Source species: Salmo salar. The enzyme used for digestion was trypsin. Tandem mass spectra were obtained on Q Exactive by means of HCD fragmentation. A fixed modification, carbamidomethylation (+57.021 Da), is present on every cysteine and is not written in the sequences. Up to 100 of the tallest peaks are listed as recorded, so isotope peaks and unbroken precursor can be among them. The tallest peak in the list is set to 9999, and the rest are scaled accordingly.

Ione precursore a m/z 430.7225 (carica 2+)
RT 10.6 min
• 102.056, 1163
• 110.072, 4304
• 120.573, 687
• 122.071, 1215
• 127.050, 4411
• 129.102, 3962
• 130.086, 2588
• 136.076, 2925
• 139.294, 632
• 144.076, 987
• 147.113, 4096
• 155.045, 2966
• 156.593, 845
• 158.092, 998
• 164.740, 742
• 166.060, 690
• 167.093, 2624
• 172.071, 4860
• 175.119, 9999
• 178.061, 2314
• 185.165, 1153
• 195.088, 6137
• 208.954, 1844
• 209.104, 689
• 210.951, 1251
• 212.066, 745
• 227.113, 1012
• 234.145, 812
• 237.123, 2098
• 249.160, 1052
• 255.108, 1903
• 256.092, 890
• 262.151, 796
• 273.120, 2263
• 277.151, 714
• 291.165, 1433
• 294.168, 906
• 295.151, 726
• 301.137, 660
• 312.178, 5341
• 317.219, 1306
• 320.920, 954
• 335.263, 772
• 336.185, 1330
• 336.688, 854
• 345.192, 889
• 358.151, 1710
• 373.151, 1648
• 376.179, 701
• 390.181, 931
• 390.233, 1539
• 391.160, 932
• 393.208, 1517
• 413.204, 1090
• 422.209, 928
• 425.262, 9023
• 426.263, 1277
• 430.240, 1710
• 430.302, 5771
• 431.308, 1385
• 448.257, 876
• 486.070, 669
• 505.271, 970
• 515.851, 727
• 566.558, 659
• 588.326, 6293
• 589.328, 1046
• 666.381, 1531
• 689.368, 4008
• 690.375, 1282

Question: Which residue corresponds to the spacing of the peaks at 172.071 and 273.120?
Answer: The residue mass of threonine (T) is 101.048, which matches the gap of 101.049.

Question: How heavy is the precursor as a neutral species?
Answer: Neutral mass: 859.430 Da; formula: (m/z − 1.00728) × 2.

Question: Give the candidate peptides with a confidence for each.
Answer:
- GNTYLHR - confident

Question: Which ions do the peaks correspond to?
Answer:
  175.119 y1
  312.178 y2
  425.262 y3
  588.326 y4
  689.368 y5
  345.192 y5^2
  172.071 b2
  273.120 b3
  158.092 y1-17
  294.168 y2-18
  295.151 y2-17
  336.185 y5-18^2
  393.208 y6-18^2
  155.045 b2-17
  255.108 b3-18
  256.092 b3-17
  144.076 a2
  422.209 parent-17^2
  110.072 imm. H
  136.076 imm. Y
  336.688 y5-18^2+i
  426.263 y3+i
  589.328 y4+i
  690.375 y5+i
Probably mixed in: GHYIVGSK [z=2] - y1 147.113, b2 195.088, y2 234.145, y3 291.165, b3 358.151, y4 390.233, y6 666.381